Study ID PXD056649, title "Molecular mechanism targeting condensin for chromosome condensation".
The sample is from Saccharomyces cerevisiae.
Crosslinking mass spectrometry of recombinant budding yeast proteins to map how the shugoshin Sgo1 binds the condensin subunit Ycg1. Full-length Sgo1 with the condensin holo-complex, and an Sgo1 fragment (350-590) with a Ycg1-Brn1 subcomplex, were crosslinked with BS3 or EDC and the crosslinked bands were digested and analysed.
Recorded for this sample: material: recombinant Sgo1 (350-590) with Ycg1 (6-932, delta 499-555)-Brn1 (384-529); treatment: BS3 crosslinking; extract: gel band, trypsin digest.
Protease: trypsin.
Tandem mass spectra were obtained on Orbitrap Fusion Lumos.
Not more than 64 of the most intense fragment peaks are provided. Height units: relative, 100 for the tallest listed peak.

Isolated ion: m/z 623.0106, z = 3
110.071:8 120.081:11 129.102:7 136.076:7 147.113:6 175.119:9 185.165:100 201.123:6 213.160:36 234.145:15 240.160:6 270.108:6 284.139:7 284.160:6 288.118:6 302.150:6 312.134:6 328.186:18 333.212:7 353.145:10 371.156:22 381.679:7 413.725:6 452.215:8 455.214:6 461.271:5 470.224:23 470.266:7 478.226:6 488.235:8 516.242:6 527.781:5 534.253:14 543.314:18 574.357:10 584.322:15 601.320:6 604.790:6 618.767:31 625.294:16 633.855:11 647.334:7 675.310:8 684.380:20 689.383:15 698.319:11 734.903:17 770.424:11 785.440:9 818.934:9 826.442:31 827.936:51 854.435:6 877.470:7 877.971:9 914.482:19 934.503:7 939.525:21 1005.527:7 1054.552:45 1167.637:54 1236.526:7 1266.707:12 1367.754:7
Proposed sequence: LVDATTVIDIHDLQVSK - 0.99
Modifications: none; Calculated mass: 1866.0098 Da; Precursor error: +0.1 ppm; Bond coverage: 16 of 16; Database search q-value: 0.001; Source protein: Shugoshin (SGO1, Q08490); Protein positions: 394-410; Measured neutral mass: 1866.010 Da
Explained peaks: 147.113 y1, 234.145 y2, 333.212 y3, 461.271 y4, 574.357 y5, 689.383 y6, 826.442 y7, 413.725 y7++, 939.525 y8, 470.266 y8++, 1054.552 y9, 527.781 y9++, 1167.637 y10, 584.322 y10++, 1266.707 y11, 633.855 y11++, 1367.754 y12, 684.380 y12++, 734.903 y13++, 770.424 y14++, 827.936 y15++, 877.470 y16++, 213.160 b2, 328.186 b3, 601.320 b6, 647.334 b12++, 129.102 y1-H2O, 818.934 y15-H2O++, 185.165 a2, 201.123 internal TV, 270.108 internal DAT-H2O, 288.118 internal DAT, 110.071 immonium H, 877.971 y16++ iso1